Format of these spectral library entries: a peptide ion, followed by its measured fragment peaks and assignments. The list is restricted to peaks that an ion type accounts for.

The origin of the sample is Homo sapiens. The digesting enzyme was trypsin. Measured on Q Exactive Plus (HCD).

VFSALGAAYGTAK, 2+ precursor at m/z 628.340
[120.081,100] imm(F)
[129.102,25] y1-H2O
[130.086,9] y1-NH3
[136.076,51] imm(Y)
[143.117,8] internal-LG-CO
[147.113,23] y1
[159.076,9] internal-SA
[171.113,17] internal-LG
[201.124,22] y2-NH3
[219.149,86] a2
[242.150,5] internal-ALG
[247.144,42] b2
[316.164,13] b3-H2O
[334.176,15] b3
[376.217,20] y4
[387.201,9] b4-H2O
[539.282,17] y5
[610.319,18] y6
[681.352,12] y7
[738.375,65] y8
[851.459,21] y9
[922.495,16] y10
[1009.532,49] y11
Est. probability: 99%

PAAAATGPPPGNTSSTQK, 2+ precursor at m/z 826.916
[129.103,17] y1-H2O
[130.086,7] y1-NH3
[141.103,16] a2
[143.082,8] internal-AA
[147.113,16] y1
[169.097,41] b2
[240.134,63] b3
[252.136,5] internal-GPP
[283.177,20] a4
[311.170,50] b4
[354.216,21] a5
[376.219,5] y3
[382.208,37] b5
[451.230,8] y9-H2O++
[465.246,8] b6-H2O
[483.261,9] b6
[508.754,5] y10++
[522.270,22] b7-H2O
[540.281,5] b7
[557.286,25] y11++
[817.902,7] precursor-H2O++
[919.456,25] y9
[998.504,6] y10-H2O
[1016.496,53] y10
[1095.546,5] y11-H2O
[1113.550,100] y11
[1152.567,5] y12-H2O
[1170.576,71] y12
[1271.628,32] y13
[1342.680,20] y14
Est. probability: 99%

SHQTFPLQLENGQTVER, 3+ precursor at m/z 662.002
[101.072,47] imm(Q)
[102.055,12] imm(E)
[110.072,100] imm(H)
[120.080,30] imm(F)
[175.119,50] y1
[225.096,30] b2
[304.159,11] y2
[339.200,21] internal-PLQ
[349.666,38] b6++
[406.209,19] b7++
[504.274,21] y4
[583.263,39] b5-H2O
[601.275,66] b5
[803.395,67] y7
[811.398,23] b7
[915.396,10] y8-NH3
[932.440,47] y8
[939.451,26] b8
[1045.528,55] y9
Est. probability: 99%

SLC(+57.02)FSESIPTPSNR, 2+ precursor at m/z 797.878
[120.081,31] imm(F)
[133.043,58] imm(C(cam))
[173.128,14] a2
[175.119,14] y1
[185.091,3] internal-PS
[201.123,6] b2
[361.155,7] b3
[395.138,5] internal-C(+57.02)FS
[473.247,20] y4
[574.296,4] y5
[671.347,100] y6
[784.430,5] y7
[871.468,29] y8
[1000.499,7] y9
[1087.544,30] y10
[1234.608,21] y11
Est. probability: 99%

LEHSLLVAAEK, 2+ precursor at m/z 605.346
[102.055,14] imm(E)
[110.072,99] imm(H)
[129.102,42] y1-H2O
[130.086,29] y1-NH3
[147.113,45] y1
[201.087,4] internal-AE
[201.124,5] internal-SL
[215.139,27] a2
[225.098,20] internal-HS
[243.133,10] b2
[249.098,9] internal-EH-H2O
[258.145,23] y2-H2O
[267.109,13] internal-EH
[276.155,21] y2
[314.208,6] internal-SLL
[338.180,4] internal-HSL
[347.192,22] y3
[362.182,10] b3-H2O
[380.193,29] b3
[413.275,4] internal-SLLV
[418.229,28] y4
[439.227,6] a4
[449.216,8] b4-H2O
[451.266,6] internal-HSLL
[467.225,11] b4
[475.277,46] y9-H2O++
[484.282,100] y9++
[517.297,17] y5
[539.798,17] y10-H2O++
[548.805,8] y10++
[562.298,11] b5-H2O
[580.310,14] b5
[596.342,9] precursor-H2O++
[630.381,21] y6
[693.396,15] b6
[743.466,26] y7
[792.459,11] b7
[830.497,60] y8
[863.499,10] b8
[934.533,5] b9
[967.555,20] y9
Est. probability: 99%